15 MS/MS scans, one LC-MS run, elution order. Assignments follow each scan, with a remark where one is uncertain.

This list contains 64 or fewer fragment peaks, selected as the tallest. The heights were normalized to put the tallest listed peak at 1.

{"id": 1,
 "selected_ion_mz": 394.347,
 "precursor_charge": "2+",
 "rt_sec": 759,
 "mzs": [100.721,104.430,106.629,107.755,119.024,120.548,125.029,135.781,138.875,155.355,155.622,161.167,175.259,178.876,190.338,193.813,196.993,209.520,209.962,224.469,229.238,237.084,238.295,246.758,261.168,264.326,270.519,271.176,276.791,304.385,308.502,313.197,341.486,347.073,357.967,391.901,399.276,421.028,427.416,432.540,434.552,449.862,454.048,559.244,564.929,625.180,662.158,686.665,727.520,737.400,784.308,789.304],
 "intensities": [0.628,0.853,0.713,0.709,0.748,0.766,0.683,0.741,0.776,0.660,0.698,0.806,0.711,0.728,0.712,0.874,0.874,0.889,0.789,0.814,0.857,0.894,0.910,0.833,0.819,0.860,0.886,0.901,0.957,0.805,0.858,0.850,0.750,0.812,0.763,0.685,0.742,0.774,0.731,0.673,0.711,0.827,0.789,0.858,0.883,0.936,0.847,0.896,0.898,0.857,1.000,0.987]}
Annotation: no assignments
Putative peptide: unknown

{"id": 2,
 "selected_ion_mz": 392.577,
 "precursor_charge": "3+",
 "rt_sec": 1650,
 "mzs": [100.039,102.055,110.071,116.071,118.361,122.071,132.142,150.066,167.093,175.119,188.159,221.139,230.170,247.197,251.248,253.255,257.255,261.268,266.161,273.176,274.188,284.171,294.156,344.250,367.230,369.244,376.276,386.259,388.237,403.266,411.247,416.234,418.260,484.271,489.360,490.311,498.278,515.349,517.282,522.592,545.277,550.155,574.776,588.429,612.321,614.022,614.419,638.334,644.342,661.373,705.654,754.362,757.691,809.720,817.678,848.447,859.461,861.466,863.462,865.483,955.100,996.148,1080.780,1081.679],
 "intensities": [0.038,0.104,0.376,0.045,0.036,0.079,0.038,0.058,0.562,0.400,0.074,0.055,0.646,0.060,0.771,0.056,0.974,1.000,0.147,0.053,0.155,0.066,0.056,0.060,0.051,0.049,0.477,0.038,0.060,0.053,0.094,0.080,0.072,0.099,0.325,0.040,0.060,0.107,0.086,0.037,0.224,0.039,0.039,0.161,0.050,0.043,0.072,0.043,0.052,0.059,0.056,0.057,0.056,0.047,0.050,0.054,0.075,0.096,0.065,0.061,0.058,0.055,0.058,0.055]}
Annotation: no assignments
Putative peptide: none found

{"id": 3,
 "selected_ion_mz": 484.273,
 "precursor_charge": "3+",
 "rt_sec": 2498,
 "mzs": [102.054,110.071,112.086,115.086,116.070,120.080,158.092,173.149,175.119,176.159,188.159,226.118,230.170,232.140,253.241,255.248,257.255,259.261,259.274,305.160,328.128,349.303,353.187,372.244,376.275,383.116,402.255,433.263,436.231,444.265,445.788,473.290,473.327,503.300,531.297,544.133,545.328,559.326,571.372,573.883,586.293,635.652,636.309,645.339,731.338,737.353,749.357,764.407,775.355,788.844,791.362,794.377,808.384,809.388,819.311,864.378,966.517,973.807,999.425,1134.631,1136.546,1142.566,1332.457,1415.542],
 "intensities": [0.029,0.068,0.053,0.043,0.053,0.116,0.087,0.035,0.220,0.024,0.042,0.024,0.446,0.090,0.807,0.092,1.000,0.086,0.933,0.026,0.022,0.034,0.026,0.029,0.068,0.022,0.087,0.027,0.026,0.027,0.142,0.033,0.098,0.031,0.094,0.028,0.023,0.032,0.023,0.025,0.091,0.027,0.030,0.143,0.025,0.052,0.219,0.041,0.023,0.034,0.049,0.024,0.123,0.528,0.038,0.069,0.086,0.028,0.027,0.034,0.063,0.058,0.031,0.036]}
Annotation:
175.119: y1 +R
232.140: y2 +G
586.293: y5 +PQE
749.357: y6 +Y
864.378: y7 +D
433.263: b3^2 +[+229.1629]-K[+229.1629]DY
158.092: y1-17
102.054: immonium E
112.086: immonium R-17
230.170: cleaved tag
Putative peptide: [+229.1629]-K[+229.1629]DYPQEGR
Posterior probability: 80%
Next best: another sequence or form 20%

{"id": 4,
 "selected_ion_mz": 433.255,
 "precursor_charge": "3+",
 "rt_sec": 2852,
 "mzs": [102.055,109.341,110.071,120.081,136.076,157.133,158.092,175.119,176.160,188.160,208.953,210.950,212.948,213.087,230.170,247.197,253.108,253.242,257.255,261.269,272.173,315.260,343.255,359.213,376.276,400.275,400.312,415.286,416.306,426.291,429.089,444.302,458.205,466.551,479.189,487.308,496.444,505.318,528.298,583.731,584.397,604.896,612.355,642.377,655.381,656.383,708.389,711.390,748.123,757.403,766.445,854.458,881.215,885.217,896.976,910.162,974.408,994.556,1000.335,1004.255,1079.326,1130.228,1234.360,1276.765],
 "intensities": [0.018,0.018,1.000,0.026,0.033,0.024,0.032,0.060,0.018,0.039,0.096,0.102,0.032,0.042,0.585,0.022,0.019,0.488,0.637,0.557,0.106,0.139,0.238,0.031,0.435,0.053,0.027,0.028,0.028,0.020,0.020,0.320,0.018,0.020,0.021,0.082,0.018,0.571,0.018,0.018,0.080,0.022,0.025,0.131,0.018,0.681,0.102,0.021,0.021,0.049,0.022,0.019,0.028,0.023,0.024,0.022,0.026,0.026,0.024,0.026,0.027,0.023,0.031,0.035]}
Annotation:
376.276: y1 +K[+229.1629]
505.318: y2 +E
642.377: y3 +H
757.403: y4 +D
854.458: y5 +P
343.255: b1 +[+229.1629]-I
444.302: b2 +T
656.383: b4 +PD
487.308: y2-18
426.291: b2-18
315.260: a1
416.306: a2
213.087: int PD
479.189: int PDHE
102.055: immonium E
110.071: immonium H
230.170: cleaved tag
Putative peptide: [+229.1629]-ITPDHEK[+229.1629]
Posterior probability: 95%
Backbone bonds with an ion: 6 of 6
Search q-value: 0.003
Protein: Hemicentin (MGAL_10B052986, A0A8B6GHQ6)

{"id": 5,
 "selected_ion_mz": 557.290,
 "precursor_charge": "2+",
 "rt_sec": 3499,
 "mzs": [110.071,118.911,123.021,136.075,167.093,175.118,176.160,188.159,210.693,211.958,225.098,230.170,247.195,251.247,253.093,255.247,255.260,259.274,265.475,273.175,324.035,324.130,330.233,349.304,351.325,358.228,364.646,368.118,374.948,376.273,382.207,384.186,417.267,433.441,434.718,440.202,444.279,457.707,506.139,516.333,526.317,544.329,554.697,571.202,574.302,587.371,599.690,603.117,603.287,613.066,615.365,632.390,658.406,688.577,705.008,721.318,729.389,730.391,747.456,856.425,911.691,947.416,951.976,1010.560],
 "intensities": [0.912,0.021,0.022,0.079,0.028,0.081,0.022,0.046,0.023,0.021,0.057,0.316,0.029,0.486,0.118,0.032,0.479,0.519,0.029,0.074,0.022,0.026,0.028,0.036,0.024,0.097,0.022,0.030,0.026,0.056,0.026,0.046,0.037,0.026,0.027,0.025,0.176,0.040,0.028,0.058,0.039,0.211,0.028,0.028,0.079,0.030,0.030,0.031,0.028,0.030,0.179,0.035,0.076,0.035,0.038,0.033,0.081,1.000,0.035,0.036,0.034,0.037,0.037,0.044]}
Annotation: no assignments
Putative peptide: no confident match

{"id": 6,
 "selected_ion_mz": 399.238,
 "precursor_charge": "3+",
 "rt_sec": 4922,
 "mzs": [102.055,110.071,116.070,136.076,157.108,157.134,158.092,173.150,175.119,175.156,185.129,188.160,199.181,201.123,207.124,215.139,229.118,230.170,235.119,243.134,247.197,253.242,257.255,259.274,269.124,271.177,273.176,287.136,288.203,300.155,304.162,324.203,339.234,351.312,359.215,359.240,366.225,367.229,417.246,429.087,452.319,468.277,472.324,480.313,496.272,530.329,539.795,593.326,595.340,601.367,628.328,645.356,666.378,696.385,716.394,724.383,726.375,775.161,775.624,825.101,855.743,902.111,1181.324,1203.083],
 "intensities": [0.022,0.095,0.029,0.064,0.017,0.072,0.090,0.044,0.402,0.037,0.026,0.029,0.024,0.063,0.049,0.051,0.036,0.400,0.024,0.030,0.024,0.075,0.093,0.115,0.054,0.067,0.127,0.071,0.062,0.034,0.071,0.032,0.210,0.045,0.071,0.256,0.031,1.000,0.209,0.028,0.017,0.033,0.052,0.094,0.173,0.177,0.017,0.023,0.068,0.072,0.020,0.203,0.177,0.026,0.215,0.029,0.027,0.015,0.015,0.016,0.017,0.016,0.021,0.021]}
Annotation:
175.119: y1 +R
288.203: y2 +L
359.240: y3 +A
472.324: y4 +I
601.367: y5 +E
716.394: y6 +D
367.229: b1 +[+229.1629]-H
480.313: b2 +L
595.340: b3 +D
724.383: b4 +E
157.108: y1-18
158.092: y1-17
271.177: y2-17
339.234: a1
452.319: a2
696.385: a4
157.134: int IA-28
185.129: int IA
201.123: int LD-28
215.139: int EI-28
229.118: int LD
243.134: int EI
102.055: immonium E
110.071: immonium H
230.170: cleaved tag
Putative peptide: [+229.1629]-HLDEIALR
Posterior probability: 98%
Backbone bonds with an ion: 7 of 7
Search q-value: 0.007
Protein: Integrin alpha 9 (MGAL_10B013679, A0A8B6HJY6)

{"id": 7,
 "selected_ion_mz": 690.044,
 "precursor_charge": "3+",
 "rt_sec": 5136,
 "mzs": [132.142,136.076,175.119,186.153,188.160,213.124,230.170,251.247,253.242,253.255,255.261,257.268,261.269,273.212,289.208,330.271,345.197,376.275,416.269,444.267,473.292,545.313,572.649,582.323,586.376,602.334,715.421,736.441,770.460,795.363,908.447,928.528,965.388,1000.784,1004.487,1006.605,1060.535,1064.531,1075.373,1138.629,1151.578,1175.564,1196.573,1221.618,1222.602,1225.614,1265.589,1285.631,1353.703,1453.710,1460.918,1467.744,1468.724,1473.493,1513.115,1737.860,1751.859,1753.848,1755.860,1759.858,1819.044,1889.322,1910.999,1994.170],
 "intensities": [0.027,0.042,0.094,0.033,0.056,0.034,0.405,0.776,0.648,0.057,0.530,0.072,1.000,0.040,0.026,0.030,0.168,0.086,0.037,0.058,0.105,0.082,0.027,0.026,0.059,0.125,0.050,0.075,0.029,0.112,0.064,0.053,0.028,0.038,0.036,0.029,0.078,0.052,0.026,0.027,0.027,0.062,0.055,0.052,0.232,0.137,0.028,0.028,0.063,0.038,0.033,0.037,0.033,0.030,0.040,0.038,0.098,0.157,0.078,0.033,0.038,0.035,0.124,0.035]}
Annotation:
376.275: y1 +K[+229.1629]
1353.703: y7
345.197: b1 +[+229.1629]-D
444.267: b2 +V
545.313: b3 +T
602.334: b4 +G
715.421: b5 +I
1060.535: b8 +SEE
1175.564: b9 +D
416.269: a2
230.170: cleaved tag
Putative peptide: [+229.1629]-DVTGISEEDC[+57.0215]K[+229.1629]K[+229.1629]
Posterior probability: 90%
Backbone bonds with an ion: 8 of 11
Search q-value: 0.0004
Protein: Glucose-methanol-choline oxidoreductase N-terminal domain-containing protein (MGAL_10B090091, A0A8B6D4D5)

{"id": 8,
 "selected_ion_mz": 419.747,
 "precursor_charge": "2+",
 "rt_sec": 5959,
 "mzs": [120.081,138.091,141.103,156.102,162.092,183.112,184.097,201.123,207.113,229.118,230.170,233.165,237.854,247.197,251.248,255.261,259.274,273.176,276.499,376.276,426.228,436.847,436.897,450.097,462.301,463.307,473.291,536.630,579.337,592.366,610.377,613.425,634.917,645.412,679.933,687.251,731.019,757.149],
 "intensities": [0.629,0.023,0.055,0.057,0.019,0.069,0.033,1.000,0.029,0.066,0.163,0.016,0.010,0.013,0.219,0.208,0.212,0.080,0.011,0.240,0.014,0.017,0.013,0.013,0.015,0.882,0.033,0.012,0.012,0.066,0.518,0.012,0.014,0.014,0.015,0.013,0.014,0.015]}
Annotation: no assignments
Putative peptide: no peptide assigned

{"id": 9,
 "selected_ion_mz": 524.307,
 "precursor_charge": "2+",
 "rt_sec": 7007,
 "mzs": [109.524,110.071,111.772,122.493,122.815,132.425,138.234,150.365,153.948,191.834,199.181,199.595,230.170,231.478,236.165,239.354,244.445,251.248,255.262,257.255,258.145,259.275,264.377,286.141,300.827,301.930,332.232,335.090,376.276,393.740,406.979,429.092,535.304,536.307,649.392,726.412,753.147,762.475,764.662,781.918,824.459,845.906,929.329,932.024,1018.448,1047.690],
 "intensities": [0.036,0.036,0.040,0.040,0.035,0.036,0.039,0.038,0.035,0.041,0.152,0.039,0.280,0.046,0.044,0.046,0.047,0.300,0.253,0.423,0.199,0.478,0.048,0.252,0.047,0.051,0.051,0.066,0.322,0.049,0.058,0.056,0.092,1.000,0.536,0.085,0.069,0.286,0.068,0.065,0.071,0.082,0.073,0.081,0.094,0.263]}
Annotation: no assignments
Putative peptide: unassigned

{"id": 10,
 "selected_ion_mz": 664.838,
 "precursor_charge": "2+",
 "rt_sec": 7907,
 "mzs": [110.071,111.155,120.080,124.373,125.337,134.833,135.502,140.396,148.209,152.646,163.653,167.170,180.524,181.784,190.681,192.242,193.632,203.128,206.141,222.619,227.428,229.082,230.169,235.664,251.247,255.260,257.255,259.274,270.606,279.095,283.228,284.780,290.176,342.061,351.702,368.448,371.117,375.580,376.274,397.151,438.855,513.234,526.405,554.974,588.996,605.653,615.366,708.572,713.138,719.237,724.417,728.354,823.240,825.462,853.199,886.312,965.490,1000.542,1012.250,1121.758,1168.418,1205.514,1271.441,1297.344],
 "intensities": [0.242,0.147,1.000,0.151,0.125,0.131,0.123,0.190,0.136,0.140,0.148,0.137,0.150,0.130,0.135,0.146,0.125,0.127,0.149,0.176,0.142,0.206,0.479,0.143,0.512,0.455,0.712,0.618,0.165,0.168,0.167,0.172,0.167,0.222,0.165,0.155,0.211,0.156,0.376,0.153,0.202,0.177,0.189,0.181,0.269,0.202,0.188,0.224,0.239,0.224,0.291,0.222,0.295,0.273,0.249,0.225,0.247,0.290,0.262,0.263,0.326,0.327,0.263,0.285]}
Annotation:
376.274: y1 +K[+229.1629]
724.417: y4 +SFN
825.462: y5 +T
229.082: b2 +[+42.0106]-GE
120.080: immonium F
230.169: cleaved tag
Putative peptide: [+42.0106]-GEFQTSFNK[+229.1629]
Posterior probability: 60%
Next best: another sequence or form 40%

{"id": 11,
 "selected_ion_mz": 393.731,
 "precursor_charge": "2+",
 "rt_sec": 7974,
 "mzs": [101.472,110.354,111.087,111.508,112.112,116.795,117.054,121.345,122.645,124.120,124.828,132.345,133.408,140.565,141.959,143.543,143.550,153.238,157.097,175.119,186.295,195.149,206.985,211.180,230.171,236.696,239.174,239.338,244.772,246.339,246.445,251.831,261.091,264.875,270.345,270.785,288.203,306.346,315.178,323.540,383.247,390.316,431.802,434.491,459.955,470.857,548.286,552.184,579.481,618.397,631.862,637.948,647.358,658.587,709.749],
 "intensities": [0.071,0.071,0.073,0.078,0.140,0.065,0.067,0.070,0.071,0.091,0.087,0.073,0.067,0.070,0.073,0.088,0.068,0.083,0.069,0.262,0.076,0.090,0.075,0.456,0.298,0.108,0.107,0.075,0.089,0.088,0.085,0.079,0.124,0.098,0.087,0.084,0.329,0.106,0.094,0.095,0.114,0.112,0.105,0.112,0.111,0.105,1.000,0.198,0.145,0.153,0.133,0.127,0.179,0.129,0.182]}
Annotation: no assignments
Putative peptide: unassigned

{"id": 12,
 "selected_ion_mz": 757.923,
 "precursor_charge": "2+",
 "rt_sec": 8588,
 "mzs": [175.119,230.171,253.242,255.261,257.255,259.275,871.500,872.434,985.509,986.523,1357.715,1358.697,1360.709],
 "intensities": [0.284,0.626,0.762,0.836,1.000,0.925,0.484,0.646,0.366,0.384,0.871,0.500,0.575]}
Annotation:
175.119: y1 +R
871.500: y7
986.523: y8 +D
872.434: b6
985.509: b7 +L
230.171: cleaved tag
Putative peptide: [+229.1629]-IADDNNLLELR
Posterior probability: 95%
Backbone bonds with an ion: 5 of 10
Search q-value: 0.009
Protein: Spermine oxidase (MGAL_10B088894, A0A8B6DET1)

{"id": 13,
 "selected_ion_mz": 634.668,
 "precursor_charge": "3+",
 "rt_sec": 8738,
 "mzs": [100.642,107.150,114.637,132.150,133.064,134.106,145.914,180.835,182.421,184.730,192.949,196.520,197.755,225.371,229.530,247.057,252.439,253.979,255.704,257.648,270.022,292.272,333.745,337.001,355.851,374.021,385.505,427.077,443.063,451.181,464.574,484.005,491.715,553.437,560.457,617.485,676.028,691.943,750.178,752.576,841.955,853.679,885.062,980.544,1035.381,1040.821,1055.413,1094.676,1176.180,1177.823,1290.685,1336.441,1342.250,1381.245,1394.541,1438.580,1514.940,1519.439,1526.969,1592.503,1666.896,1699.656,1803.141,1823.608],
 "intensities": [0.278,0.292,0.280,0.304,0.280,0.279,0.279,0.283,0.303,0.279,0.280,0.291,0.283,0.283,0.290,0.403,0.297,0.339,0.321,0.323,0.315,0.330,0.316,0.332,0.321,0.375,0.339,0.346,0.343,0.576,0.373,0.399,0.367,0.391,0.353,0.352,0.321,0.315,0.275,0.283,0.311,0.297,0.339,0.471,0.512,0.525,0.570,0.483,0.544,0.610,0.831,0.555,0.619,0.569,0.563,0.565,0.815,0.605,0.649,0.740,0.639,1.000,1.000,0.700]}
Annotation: no assignments
Putative peptide: no confident match

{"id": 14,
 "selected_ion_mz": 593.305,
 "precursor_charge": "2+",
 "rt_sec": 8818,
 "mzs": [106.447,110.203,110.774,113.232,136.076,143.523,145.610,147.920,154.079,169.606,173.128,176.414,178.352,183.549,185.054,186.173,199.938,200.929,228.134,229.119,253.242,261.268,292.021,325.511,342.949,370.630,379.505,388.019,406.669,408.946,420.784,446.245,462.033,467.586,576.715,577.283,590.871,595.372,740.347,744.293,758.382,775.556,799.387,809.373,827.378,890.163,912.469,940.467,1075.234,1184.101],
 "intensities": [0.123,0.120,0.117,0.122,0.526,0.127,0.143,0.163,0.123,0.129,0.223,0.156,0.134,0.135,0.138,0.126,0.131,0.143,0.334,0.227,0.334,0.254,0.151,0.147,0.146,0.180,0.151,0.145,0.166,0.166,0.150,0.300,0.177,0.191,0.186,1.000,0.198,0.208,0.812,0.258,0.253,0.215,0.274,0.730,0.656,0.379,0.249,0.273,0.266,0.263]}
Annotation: no assignments
Putative peptide: not identified

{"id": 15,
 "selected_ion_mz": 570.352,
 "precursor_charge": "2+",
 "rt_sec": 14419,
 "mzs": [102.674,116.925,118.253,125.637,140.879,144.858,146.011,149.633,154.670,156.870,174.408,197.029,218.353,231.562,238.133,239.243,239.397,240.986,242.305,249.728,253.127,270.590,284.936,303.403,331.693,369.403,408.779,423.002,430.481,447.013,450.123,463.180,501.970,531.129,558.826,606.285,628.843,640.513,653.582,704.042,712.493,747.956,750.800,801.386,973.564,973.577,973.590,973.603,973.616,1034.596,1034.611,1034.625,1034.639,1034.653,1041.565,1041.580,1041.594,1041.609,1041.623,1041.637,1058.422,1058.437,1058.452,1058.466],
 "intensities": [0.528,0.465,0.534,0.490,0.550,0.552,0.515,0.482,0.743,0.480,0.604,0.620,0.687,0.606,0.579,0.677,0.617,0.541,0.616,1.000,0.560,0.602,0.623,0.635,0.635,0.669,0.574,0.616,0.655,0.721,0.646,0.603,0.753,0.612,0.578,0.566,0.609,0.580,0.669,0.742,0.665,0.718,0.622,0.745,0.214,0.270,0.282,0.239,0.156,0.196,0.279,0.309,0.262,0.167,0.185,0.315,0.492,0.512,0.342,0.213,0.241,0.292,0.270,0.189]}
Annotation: no assignments
Putative peptide: unknown

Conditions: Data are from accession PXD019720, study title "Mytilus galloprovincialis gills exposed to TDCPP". Sample origin: Mytilus galloprovincialis. Sample conditions: run type: fraction series; material: gills; mixed conditions: control, solvent control (acetone) and TDCPP 10 µg/L at 7 and 28 days; extract: high pH reversed-phase peptide fraction; fraction: fraction 3. Proteins were proteolysed with trypsin. Instrument of acquisition: LTQ Orbitrap Elite.